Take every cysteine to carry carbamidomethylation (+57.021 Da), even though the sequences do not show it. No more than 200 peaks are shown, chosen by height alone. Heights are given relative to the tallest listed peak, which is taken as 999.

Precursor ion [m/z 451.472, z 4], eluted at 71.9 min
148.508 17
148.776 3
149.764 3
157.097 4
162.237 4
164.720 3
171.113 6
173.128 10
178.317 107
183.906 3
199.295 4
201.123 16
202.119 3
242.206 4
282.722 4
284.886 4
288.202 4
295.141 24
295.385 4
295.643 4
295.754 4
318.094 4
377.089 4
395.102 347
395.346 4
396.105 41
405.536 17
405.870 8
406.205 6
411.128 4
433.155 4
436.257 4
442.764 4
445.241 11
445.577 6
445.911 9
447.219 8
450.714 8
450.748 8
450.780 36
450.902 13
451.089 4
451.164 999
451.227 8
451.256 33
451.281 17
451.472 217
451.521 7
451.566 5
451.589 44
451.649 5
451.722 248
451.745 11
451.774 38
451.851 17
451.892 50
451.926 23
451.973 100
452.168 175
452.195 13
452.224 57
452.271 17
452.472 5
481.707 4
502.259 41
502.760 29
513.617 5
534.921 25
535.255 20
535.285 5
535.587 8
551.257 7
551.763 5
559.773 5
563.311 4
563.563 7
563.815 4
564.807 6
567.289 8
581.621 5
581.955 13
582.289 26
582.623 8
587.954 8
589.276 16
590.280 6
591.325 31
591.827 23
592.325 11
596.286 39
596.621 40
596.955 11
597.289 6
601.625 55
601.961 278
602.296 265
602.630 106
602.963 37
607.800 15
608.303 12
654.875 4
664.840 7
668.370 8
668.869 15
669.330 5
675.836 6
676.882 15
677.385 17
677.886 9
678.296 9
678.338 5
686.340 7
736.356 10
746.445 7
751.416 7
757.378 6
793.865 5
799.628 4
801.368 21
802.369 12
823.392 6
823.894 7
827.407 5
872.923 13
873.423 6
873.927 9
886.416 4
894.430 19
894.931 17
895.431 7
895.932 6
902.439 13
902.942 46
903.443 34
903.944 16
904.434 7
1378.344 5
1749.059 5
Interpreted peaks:
ion	m/z
y5	589.276
y5++	295.141
y11++	675.836
y13+++ +DH	534.921
z6	686.340
z7 +D	801.368
z12++	736.356
z13++ +D	793.865
b2 +TV	201.123
b9++	551.257
b10++ +I	607.800
b10+++	405.536
c5	567.289
c8++ +LWH	502.259
c9++ +D	559.773
c11++ +IP	664.840
c14++ +DMA	823.392
a2	173.128
parent-NH3++++	447.219
parent++++	451.472
parent+++	601.625
y5++ isotope	295.643
b10+++ isotope	405.870
b10+++ 2nd isotope	406.205
c8++ isotope	502.760
y13+++ isotope	535.255
y13+++ 2nd isotope	535.587
b9++ isotope	551.763
y5 isotope	590.280
b10++ isotope	608.303
z7 isotope	802.369
c14++ isotope	823.894
Candidate: TVDHPLWHDIPDMAR
Probability correct: 0.99
Modified residues: none
Molecular formula: C80H119N23O23S
Theoretical neutral mass: 1801.8570 Da
Share of listed intensity explained: 14%
Cleavages seen: 9 of 14
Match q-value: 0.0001
Precursor neutral mass: 1801.859 Da
Order not shown by the fragments: T1-V2, L6-H8, D12-A14

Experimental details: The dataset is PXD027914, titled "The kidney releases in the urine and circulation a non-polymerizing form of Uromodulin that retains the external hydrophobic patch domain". Recorded for this sample: organism: Homo sapiens; method: Orbitrap Fusion Lumos, trypsin digest, EThcD. Proteolytic enzyme: trypsin. Fragmentation | EThcD.